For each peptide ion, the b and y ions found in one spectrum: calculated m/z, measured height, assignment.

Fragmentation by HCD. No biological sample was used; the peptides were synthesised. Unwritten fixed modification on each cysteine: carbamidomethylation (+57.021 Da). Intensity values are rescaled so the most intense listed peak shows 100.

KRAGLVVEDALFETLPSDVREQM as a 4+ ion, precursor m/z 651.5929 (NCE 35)
[150.06,36] y1
[278.12,6] y2
[285.20,2] b2
[313.21,5] b6^2+
[362.75,5] b7^2+
[407.16,1] y3
[427.27,5] b8^2+
[481.22,62] y8^2+
[484.78,26] b9^2+
[510.62,2] b14^3+
[520.30,47] b10^2+
[526.35,8] b5
[548.31,2] b15^3+
[563.26,8] y4
[576.84,53] b11^2+
[588.29,2] y10^2+
[625.41,20] b6
[650.37,22] b12^2+
[662.33,75] y5
[714.90,16] b13^2+
[724.48,9] b7
[765.42,7] b14^2+
[777.36,20] y6
[853.53,4] b8
[864.39,32] y7
[961.44,100] y8
[968.55,10] b9
[1039.59,15] b10
[1074.52,3] y9
[1152.67,12] b11

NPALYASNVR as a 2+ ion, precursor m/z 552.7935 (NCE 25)
[175.12,3] y1
[212.10,39] b2
[274.19,2] y2
[283.14,40] b3
[355.19,2] y6^2+
[388.23,4] y3
[396.22,26] b4
[411.73,2] y7^2+
[447.25,1] y8^2+
[475.26,18] y4
[495.77,39] y9^2+
[546.30,49] y5
[559.29,6] b5
[630.32,3] b6
[709.36,100] y6
[717.36,1] b7
[822.45,51] y7
[831.40,1] b8
[893.48,18] y8
[930.47,1] b9
[990.54,1] y9

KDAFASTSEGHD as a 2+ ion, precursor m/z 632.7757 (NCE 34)
[134.04,12] y1
[244.13,67] b2
[271.10,99] y2
[315.17,52] b3
[328.13,97] y3
[457.17,25] y4
[462.23,26] b4
[533.27,24] b5
[544.20,41] y5
[566.26,35] b11^2+
[620.30,5] b6
[645.25,43] y6
[721.35,7] b7
[732.28,100] y7
[803.32,95] y8
[808.38,6] b8
[937.43,14] b9
[950.39,45] y9
[994.45,39] b10
[1021.42,60] y10
[1136.45,66] y11

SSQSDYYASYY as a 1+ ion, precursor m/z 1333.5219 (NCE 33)
[175.07,19] b2
[182.08,18] y1
[303.13,90] b3
[345.14,47] y2
[390.16,38] b4
[505.19,100] b5
[668.25,64] b6
[831.32,39] b7

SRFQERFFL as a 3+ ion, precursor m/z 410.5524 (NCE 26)
[132.10,37] y1
[244.14,6] b2
[279.17,5] y2
[402.71,50] b6^2+
[476.24,54] b7^2+
[519.27,3] b4
[549.78,100] b8^2+
[648.31,2] b5
[711.38,8] y5

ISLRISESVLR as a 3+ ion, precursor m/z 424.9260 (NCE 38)
[175.12,37] y1
[201.12,12] b2
[235.66,1] b4^2+
[288.20,7] y2
[387.27,3] y3
[470.31,4] b4
[474.30,16] y4
[480.29,5] y8^2+
[536.83,20] y9^2+
[580.34,100] y10^2+
[603.35,6] y5
[670.42,1] b6
[690.38,22] y6
[799.47,1] b7
[803.46,22] y7
[886.50,1] b8
[959.56,1] y8
[985.57,4] b9

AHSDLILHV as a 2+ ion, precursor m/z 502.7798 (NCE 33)
[118.09,1] y1
[209.10,100] b2
[255.15,92] y2
[296.14,8] b3
[319.17,1] b6^2+
[368.23,24] y3
[411.16,11] b4
[444.24,7] b8^2+
[467.26,22] y8^2+
[481.31,4] y4
[524.25,24] b5
[594.40,4] y5
[637.33,31] b6
[709.42,4] y6
[750.41,17] b7
[796.46,22] y7
[933.52,1] y8

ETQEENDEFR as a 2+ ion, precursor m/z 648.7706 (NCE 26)
[175.12,31] y1
[231.10,7] b2
[322.19,26] y2
[359.16,4] b3
[451.23,18] y3
[488.20,4] b4
[533.73,30] y8^2+
[566.26,28] y4
[584.25,6] y9^2+
[680.30,66] y5
[809.34,71] y6
[938.39,100] y7
[1066.44,27] y8

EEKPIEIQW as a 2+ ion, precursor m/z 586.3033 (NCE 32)
[205.10,100] y1
[259.09,5] b2
[333.16,24] y2
[363.69,3] b6^2+
[387.19,7] b3
[420.23,1] b7^2+
[446.24,2] y3
[484.24,2] b4
[575.28,3] y4
[597.32,10] b5
[726.37,45] b6
[785.42,3] y6
[839.45,30] b7
[913.51,7] y7
[967.51,18] b8